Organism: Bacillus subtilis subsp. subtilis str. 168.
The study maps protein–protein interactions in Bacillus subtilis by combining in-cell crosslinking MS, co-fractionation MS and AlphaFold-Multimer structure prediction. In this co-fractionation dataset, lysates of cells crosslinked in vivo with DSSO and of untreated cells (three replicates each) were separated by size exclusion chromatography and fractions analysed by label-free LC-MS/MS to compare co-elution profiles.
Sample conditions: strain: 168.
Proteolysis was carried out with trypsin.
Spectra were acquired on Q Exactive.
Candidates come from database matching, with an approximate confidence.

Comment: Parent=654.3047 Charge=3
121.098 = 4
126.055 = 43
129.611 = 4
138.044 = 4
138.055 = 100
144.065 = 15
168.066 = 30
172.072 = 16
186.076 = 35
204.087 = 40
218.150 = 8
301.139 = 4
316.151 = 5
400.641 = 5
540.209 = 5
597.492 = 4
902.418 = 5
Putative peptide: [+42.0106]-TMYQTINEWVDYIDK (60%)
Precursor neutral mass: 1959.892 Da
Fragment ions:
b(1): 144.065